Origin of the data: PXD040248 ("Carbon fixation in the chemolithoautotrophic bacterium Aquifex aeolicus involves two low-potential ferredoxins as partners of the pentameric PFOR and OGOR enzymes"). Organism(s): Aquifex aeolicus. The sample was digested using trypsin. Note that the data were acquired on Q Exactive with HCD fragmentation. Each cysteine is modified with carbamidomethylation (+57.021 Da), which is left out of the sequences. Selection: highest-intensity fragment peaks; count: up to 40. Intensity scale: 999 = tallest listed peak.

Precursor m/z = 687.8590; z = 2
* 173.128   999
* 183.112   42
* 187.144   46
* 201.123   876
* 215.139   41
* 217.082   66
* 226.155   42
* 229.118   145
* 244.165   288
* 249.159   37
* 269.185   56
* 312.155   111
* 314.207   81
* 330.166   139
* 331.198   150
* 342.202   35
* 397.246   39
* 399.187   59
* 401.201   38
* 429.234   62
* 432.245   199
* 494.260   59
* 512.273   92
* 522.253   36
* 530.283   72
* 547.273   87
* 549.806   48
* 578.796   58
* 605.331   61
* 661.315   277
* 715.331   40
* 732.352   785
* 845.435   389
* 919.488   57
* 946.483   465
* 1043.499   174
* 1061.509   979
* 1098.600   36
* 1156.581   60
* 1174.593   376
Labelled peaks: [(244.17, "y(2)+"), (331.20, "y(3)+"), (432.25, "y(4)+"), (547.27, "y(5)+"), (661.32, "y(6)+"), (732.35, "y(7)+"), (845.44, "y(8)+"), (946.48, "y(9)+"), (1061.51, "y(10)+"), (1174.59, "y(11)+"), (201.12, "b(2)+"), (314.21, "b(3)+"), (429.23, "b(4)+"), (530.28, "b(5)+"), (226.16, "y(2)-H2O+"), (715.33, "y(7)-NH3+"), (1043.50, "y(10)-H2O+"), (522.25, "y(10)-H2O++"), (1156.58, "y(11)-H2O+"), (578.80, "y(11)-H2O++"), (183.11, "b(2)-H2O+"), (512.27, "b(5)-H2O+"), (173.13, "a(2)+"), (187.14, "int. TL-CO"), (215.14, "int. TL"), (217.08, "int. DT"), (229.12, "int. ID"), (312.16, "int. IDT-H2O"), (330.17, "int. IDT"), (342.20, "int. LID"), (401.20, "int. DTLA")]
What it could be:
- SLIDTLANDTSPK, 0.99
PTMs: none | Chemical formula: C58H99N15O23 | Precursor mass error: -0.3 ppm | Explained intensity: 94% | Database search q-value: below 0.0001 | From protein: DNA-directed RNA polymerase subunit beta (rpoB, O67762) | Location: 351-363 | Protein's organism: Aquifex aeolicus | Residues the ladder does not order: S1-L2, P12-K13